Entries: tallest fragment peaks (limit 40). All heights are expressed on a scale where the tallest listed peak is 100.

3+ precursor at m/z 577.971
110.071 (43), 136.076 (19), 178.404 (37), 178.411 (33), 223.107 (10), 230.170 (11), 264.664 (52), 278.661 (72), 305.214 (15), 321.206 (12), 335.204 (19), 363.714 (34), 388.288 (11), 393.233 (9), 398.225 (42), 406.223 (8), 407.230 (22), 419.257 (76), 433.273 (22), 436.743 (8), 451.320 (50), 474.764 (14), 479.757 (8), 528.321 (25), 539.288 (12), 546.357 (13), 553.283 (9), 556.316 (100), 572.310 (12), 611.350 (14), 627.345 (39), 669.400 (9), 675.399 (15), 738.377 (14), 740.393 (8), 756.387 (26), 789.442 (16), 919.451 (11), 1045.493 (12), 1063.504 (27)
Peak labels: no assignments
Proposed sequence: no peptide assigned
Observed mass: 1730.891 Da

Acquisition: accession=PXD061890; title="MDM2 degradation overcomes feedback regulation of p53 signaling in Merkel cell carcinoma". The sample originates from Homo sapiens. The peptides come from proteins digested with trypsin. Tandem mass spectra were obtained on Orbitrap Fusion Lumos by means of HCD fragmentation.